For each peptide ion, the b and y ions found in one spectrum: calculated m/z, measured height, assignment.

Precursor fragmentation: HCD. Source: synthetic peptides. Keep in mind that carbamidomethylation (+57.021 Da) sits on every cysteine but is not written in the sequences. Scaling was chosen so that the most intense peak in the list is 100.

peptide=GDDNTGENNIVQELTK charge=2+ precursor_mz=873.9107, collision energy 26
147.113:14.0 y1,173.056:5.0 b2,248.160:38.0 y2,288.083:8.0 b3,361.245:28.0 y3,402.126:11.0 b4,490.287:37.0 y4,503.173:26.0 b5,
560.195:4.0 b6,618.346:61.0 y5,673.352:8.0 y12^2+,689.237:8.0 b7,717.414:80.0 y6,730.373:6.0 y13^2+,787.886:4.0 y14^2+,803.280:2.0 b8,
830.498:22.0 y7,917.323:4.0 b9,944.541:28.0 y8,1030.407:11.0 b10,1058.584:55.0 y9,1129.476:6.0 b11,1187.627:26.0 y10,1244.648:100.0 y11,
1257.534:3.0 b12,1345.696:28.0 y12,1386.577:4.0 b13,1499.661:2.0 b14

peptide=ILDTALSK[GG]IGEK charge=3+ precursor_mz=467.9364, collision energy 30
147.113:22.0 y1,227.175:24.0 b2,276.155:7.0 y2,333.177:54.0 y3,342.202:10.0 b3,388.219:9.0 y6^2+,443.250:14.0 b4,444.761:10.0 y7^2+,
446.261:52.0 y4,480.280:7.0 y8^2+,514.287:20.0 b5,530.803:11.0 y9^2+,588.317:16.0 y10^2+,627.371:6.0 b6,644.859:10.0 y11^2+,688.399:23.0 y5,
714.403:2.0 b7,775.431:100.0 y6,888.515:47.0 y7,959.552:28.0 y8,1060.600:7.0 y9,1175.627:4.0 y10

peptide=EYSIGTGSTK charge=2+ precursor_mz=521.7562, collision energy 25
147.113:1.0 y1,248.160:2.0 y2,293.113:9.0 b2,332.187:3.0 y7^2+,335.193:2.0 y3,375.703:5.0 y8^2+,380.145:4.0 b3,392.214:10.0 y4,
493.262:10.0 y5,550.283:100.0 y6,663.367:17.0 y7,750.399:43.0 y8,913.463:1.0 y9

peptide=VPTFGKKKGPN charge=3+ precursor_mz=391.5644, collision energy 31
133.061:4.0 y1,197.128:1.0 b2,230.114:6.0 y2,287.135:6.0 y3,336.214:1.0 y6^2+,364.724:6.0 y7^2+,415.230:8.0 y4,438.259:27.0 y8^2+,
488.782:48.0 y9^2+,537.309:100.0 y10^2+,543.325:10.0 y5,671.420:3.0 y6,728.441:16.0 y7,875.510:16.0 y8,976.557:8.0 y9

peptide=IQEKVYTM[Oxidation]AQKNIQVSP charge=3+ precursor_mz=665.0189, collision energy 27
116.071:100.0 y1,203.103:95.0 y2,242.150:19.0 b2,302.171:3.0 y3,371.193:5.0 b3,499.287:3.0 b4,505.255:3.0 b8^2+,540.773:2.0 b9^2+,
598.356:11.0 b5,604.803:2.0 b10^2+,668.850:2.0 b11^2+,725.872:12.0 b12^2+,761.419:13.0 b6,782.414:24.0 b13^2+,811.932:2.0 y14^2+,846.443:56.0 b14^2+,
862.467:5.0 b7,876.453:3.0 y15^2+,895.977:48.0 b15^2+,939.493:36.0 b16^2+,940.483:9.0 y16^2+,1009.502:5.0 b8,1080.539:5.0 b9,1208.598:7.0 b10

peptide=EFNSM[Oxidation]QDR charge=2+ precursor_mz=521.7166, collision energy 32
175.119:60.0 y1,277.118:22.0 b2,290.146:37.0 y2,326.640:11.0 y5^2+,383.661:5.0 y6^2+,418.204:72.0 y3,565.240:47.0 y4,652.272:87.0 y5,
766.315:100.0 y6,913.383:6.0 y7

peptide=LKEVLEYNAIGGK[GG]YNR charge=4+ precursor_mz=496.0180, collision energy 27
175.119:7.0 y1,242.186:10.0 b2,289.162:14.0 y2,292.194:4.0 b5^2+,307.835:2.0 y7^3+,347.685:22.0 y4^2+,356.716:10.0 b6^2+,371.229:10.0 b3,
376.196:27.0 y5^2+,404.707:71.0 y6^2+,423.883:8.0 y10^3+,438.247:2.0 b7^2+,452.225:39.0 y3,461.249:62.0 y7^2+,470.297:36.0 b4,495.269:6.0 b8^2+,
496.767:37.0 y8^2+,504.592:1.0 y12^3+,530.787:5.0 b9^2+,553.789:22.0 y9^2+,583.381:20.0 b5,623.327:5.0 y15^3+,635.320:22.0 y10^2+,694.363:8.0 y4,
699.842:6.0 y11^2+,712.424:24.0 b6,751.385:20.0 y5,808.406:100.0 y6,875.487:7.0 b7,921.490:18.0 y7,989.530:3.0 b8,992.527:7.0 y8,
1060.567:5.0 b9,1106.570:2.0 y9

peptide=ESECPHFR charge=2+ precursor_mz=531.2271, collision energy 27
175.119:10.0 y1,217.082:6.0 b2,278.653:8.0 y4^2+,322.187:19.0 y2,346.124:5.0 b3,358.668:17.0 y5^2+,423.190:10.0 y6^2+,459.246:9.0 y3,
466.706:20.0 y7^2+,506.155:4.0 b4,556.299:100.0 y4,716.330:26.0 y5,740.267:3.0 b6,845.372:15.0 y6,887.335:3.0 b7,932.404:4.0 y7

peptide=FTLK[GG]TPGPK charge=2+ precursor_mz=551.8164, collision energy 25
147.113:2.0 y1,244.166:4.0 y2,249.123:46.0 b2,301.187:4.0 y3,362.207:2.0 b3,371.216:4.0 y6^2+,398.240:40.0 y4,427.758:98.0 y7^2+,
478.282:51.0 y8^2+,499.287:49.0 y5,604.345:19.0 b4,705.393:13.0 b5,741.425:73.0 y6,854.509:100.0 y7,859.467:3.0 b7,955.557:21.0 y8